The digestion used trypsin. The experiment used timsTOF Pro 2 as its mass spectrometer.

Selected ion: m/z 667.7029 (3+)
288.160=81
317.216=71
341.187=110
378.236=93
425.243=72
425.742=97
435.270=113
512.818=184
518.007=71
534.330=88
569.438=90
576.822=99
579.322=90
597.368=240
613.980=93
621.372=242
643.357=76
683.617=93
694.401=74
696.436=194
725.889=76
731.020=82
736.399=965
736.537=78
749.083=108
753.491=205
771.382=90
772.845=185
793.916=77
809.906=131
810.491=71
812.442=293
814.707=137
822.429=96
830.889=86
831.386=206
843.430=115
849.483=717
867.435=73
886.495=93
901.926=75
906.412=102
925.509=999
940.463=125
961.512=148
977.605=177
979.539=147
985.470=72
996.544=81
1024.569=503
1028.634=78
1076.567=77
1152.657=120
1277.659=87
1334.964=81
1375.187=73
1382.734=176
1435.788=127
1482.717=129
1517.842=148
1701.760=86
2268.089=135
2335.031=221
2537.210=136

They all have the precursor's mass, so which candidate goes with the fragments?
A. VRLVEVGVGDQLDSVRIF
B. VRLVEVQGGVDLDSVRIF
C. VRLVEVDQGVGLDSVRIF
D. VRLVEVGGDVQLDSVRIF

D
b and y ion matches: 11 for A, 10 for B, 11 for C and 13 for D.

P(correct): 99%
Fragment matches: 435.270 is y3+ | 534.330 is y4+ | 621.372 is y5+ | 736.399 is y6+ | 849.483 is y7+ | 425.243 is y7++ | 597.368 is b5+ | 696.436 is b6+ | 810.491 is b8+ | 925.509 is b9+ | 1024.569 is b10+ | 1152.657 is b11+ | 576.822 is b11++ | 725.889 is b14-NH3++